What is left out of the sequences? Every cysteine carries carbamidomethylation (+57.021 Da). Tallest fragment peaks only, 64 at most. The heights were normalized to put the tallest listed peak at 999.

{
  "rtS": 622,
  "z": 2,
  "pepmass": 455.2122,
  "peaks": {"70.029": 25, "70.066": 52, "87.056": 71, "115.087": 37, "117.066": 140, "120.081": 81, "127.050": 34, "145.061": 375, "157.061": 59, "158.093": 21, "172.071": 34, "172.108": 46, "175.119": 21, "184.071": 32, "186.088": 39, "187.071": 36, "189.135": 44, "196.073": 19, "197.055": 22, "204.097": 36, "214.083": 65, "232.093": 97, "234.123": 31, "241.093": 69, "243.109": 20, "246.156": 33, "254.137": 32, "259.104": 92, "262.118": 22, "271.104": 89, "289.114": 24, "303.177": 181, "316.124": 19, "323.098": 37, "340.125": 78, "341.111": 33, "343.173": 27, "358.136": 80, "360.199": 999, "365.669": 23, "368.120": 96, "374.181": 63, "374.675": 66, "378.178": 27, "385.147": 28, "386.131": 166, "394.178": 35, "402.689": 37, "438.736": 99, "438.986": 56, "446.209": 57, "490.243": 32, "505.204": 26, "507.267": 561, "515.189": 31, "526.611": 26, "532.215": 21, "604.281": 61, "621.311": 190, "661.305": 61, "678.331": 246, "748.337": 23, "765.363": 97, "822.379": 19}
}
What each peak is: 189.135 = y(1) +R[+14.0157]; 246.156 = y(2) +G; 303.177 = y(3) +G; 360.199 = y(4) +G; 507.267 = y(5) +F; 254.137 = y(5)^2+; 621.311 = y(6) +N; 678.331 = y(7) +G; 765.363 = y(8) +S; 822.379 = y(9) +G; 145.061 = b(2) +SG; 232.093 = b(3) +S; 289.114 = b(4) +G; 172.108 = y(1)-NH3; 343.173 = y(4)-NH3; 490.243 = y(5)-NH3; 604.281 = y(6)-NH3; 661.305 = y(7)-NH3; 748.337 = y(8)-NH3; 374.181 = y(8)-H2O^2+; 374.675 = y(8)-NH3^2+; 402.689 = y(9)-H2O^2+; 127.050 = b(2)-H2O; 214.083 = b(3)-H2O; 271.104 = b(4)-H2O; 385.147 = b(5)-H2O; 386.131 = b(5)-NH3; 532.215 = b(6)-H2O; 117.066 = a(2); 204.097 = a(3); 446.209 = prec-H2O^2+; 172.071 = int GN; 234.123 = int NF-CO; 241.093 = int SGN-H2O; 259.104 = int SGN; 262.118 = int NF; 316.124 = int GSGN; 87.056 = imm N; 120.081 = imm F
Proposed peptide: SGSGNFGGGR[+14.0157] (confidence 0.99)
Theoretical neutral mass: 908.4100 Da | Precursor mass error: -0.2 ppm | Backbone bonds with an ion: 9 of 9 | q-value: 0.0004 | Measured neutral mass: 908.410 Da

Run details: The sample was sourced from Homo sapiens. Urea lysis, reduction, alkylation, trypsin digestion, C18 desalting; immunoaffinity enrichment (MethylScan) with mono-methyl, asymmetric and symmetric dimethyl arginine motif antibodies; STAGE tip cleanup, secondary trypsin digest; label-free LC-MS/MS on Orbitrap Fusion Lumos. Digestion was done with trypsin. Fragment ions were generated by HCD.